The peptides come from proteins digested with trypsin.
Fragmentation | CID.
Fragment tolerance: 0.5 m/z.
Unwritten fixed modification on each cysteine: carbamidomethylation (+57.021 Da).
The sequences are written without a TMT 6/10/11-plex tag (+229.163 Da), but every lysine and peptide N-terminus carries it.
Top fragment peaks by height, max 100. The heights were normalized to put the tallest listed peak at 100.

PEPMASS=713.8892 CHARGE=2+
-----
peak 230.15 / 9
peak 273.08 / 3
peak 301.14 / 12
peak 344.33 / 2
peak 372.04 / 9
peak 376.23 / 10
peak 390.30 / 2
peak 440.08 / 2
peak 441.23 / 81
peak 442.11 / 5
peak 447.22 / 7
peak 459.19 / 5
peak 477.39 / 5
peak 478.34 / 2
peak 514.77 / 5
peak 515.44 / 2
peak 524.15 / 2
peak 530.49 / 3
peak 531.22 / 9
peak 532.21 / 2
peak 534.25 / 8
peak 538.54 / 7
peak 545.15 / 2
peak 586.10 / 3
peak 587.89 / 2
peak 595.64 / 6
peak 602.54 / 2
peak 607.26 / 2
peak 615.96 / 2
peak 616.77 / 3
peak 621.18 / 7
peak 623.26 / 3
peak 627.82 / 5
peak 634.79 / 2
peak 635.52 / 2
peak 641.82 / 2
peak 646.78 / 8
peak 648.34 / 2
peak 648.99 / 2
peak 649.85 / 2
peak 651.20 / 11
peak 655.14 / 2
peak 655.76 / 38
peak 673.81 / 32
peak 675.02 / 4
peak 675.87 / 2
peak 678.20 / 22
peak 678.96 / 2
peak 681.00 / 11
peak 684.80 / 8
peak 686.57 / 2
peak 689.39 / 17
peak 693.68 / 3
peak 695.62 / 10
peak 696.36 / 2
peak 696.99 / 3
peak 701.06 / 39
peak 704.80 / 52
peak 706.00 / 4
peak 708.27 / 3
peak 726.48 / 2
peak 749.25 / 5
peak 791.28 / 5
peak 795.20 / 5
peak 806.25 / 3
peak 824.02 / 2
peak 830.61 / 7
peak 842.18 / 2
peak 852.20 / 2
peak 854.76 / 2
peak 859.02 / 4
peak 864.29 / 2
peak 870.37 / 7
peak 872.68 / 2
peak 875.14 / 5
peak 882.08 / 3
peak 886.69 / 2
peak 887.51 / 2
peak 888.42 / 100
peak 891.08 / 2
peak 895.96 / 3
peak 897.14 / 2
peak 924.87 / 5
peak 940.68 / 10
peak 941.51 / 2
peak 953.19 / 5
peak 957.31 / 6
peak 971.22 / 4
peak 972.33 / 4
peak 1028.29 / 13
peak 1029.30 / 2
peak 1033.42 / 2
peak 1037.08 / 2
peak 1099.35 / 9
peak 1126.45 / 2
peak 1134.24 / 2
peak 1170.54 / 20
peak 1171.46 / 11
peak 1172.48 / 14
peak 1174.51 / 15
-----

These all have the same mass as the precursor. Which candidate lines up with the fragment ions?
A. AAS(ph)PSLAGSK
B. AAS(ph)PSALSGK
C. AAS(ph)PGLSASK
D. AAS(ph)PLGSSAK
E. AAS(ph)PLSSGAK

D = AAS(ph)PLGSSAK.

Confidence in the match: very high
Annotated peaks:
273.08  a1
301.14  b1
372.04  b2
376.23  y1
441.23  b3-98
442.11  b3-98 13C
447.22  y2
534.25  y3
651.20  b5-98
678.20  y5
704.80  precursor-18^2
708.27  b6-98
749.25  b5
806.25  b6
870.37  y7-18
888.42  y7
1033.42  b9-18